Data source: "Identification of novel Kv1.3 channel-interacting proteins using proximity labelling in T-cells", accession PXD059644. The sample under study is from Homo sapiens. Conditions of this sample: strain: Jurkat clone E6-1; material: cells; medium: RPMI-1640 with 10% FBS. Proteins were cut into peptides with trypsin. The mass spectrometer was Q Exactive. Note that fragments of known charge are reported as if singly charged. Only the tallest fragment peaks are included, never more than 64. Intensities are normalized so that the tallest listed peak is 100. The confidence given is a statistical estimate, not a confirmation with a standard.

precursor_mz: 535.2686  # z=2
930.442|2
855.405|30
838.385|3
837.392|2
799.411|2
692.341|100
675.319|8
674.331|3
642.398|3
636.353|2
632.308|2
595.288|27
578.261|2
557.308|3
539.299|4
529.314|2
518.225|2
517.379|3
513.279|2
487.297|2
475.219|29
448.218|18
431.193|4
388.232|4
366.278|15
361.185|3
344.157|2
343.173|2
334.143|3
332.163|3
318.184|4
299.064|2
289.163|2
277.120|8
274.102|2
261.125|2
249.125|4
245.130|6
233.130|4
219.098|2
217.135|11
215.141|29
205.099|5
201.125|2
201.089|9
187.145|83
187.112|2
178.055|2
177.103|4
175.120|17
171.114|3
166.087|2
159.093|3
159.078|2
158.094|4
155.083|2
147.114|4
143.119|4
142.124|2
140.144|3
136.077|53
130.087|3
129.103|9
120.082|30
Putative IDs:
1. TLYPFSGER | 99%
Modifications: none
Molecular formula: C49H72N12O15
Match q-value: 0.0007
Taxon: Homo sapiens
Order taken from the database: T1-L2, G7-E8
Peak annotations: y1 (175.120); y3 (361.185); y4 (448.218); y5 (595.288); y6 (692.341); y7 (855.405); b2 (215.141); y1-NH3 (158.094); y3-H2O (343.173); y3-NH3 (344.157); y4-NH3 (431.193); y5-NH3 (578.261); y6-H2O (674.331); y6-NH3 (675.319); y7-H2O (837.392); y7-NH3 (838.385); a2 (187.145); internal PF-CO (217.135); internal YP-CO (233.130); internal PF (245.130); internal YP (261.125); internal PFS (332.163); internal PFSGE (518.225); immonium F (120.082); immonium Y (136.077)